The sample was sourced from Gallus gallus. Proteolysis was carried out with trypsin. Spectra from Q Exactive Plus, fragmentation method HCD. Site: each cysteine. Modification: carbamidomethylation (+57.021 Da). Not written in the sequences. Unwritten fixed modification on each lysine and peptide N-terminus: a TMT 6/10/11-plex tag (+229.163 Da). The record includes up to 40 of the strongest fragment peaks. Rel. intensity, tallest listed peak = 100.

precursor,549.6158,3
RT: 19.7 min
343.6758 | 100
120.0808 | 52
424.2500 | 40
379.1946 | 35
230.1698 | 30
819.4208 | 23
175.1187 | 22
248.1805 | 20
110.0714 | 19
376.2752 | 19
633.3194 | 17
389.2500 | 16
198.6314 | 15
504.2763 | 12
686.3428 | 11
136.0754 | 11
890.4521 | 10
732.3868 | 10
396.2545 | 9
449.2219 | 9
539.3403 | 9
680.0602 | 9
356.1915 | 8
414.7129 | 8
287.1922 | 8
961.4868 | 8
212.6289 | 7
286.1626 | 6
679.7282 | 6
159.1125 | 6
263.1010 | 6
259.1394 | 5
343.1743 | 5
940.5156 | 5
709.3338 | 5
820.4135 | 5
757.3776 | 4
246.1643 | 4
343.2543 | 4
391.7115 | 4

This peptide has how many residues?
The peptide has 13 residues.

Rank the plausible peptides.
GHFDAASVEDLTR
Match probability: 0.99
Other contenders: none found

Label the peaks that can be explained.
110.0714  immonium H
120.0808  immonium F
175.1187  y1
212.6289  b2++
230.1698  whole tag
259.1394  y2-NH3
263.1010  int(FD)
286.1626  b3++
287.1922  b1
343.6758  b4++
379.1946  b5++
389.2500  y3
396.2545  a2
414.7129  b6++
424.2500  b2
449.2219  b7-H2O++
504.2763  y4
633.3194  y5
686.3428  b4
732.3868  y6
757.3776  b5
819.4208  y7
890.4521  y8
961.4868  y9

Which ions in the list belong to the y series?
y1, y3, y4, y5, y6, y7, y8 and y9.